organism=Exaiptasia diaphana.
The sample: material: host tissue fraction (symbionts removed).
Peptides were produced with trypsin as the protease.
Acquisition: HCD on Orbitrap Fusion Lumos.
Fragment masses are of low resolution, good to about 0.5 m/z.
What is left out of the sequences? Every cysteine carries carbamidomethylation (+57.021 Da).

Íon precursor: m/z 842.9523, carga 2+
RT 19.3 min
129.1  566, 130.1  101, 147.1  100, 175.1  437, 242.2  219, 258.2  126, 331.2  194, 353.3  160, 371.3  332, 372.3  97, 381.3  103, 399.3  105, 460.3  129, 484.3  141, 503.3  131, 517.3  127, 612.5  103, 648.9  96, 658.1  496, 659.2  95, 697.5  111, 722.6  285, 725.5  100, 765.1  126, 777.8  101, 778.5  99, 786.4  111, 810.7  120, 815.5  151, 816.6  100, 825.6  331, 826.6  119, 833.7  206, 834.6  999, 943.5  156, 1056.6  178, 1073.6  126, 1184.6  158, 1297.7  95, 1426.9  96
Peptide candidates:
#1 LKELQLQNEEERR (99%)
PTMs: none | Molecular formula: C70H121N23O25 | Precursor mass error: -0.2 ppm | Matched intensity: 49% | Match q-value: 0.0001 | Observed mass: 1683.890 Da | Order not fixed by the main ion series: Q7-E10
Ion assignments: y1 at 175.1; b2 at 242.2; y2 at 331.2; b3-H2O at 353.3; b3 at 371.3; b3 13C at 372.3; y3 at 460.3; b4 at 484.3; b5 at 612.5; y10-H2O++ at 648.9; y10++ at 658.1; a6 at 697.5; y11++ at 722.6; b6 at 725.5; y12++ at 786.4; y7-NH3 at 943.5; y8-NH3 at 1056.6; y8 at 1073.6; y9-NH3 at 1184.6; y10-NH3 at 1297.7